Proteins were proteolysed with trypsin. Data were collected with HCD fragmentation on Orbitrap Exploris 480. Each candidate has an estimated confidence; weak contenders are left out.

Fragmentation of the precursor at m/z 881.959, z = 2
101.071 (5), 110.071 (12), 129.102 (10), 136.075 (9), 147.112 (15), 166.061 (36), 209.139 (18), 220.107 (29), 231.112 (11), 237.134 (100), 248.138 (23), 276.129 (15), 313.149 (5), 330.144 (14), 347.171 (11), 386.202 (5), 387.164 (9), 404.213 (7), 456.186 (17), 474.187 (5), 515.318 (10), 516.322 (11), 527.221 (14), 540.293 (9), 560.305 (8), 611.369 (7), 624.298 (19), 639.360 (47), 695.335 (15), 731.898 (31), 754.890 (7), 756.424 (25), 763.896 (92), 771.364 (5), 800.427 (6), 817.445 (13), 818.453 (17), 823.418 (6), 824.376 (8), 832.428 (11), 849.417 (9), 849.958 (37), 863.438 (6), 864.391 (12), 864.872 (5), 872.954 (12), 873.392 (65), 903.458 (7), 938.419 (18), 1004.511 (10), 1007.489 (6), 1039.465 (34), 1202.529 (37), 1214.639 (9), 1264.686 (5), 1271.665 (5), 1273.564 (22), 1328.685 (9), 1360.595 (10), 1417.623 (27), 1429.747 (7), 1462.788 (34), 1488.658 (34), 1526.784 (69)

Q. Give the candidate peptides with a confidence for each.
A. VHPTGGPITM(ox)PVGDQIK (near certain, 99%)

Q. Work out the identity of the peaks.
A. y1 147.11; y5 560.31; y7 756.42; y8 903.46; y9 1004.51; y11 1214.64; y12 1271.67; y13 1328.69; y15 1526.78; y15++ 763.90; y16++ 832.43; b2 237.13; b10 1007.49; y1-H2O 129.10; y13-CH4SO 1264.69; y15-CH4SO 1462.79; y15-CH4SO++ 731.90; y15-H2O++ 754.89; y16-CH4SO++ 800.43; y16-H2O++ 823.42; a2 209.14; precursor-CH4SO++ 849.96; precursor-H2O++ 872.95; PTGG internal 313.15; imm(Q) 101.07; imm(H) 110.07
Another precursor seems to contribute: QFAGSAYTNEAGYQEK, charge 2, m/z 882.40; its peaks: b3 347.17; y3 404.21; y5 624.30; y6 695.34; y7 824.38; y8 938.42; y9 1039.47; y10 1202.53; y11 1273.56; y12 1360.60; y13 1417.62; y14 1488.66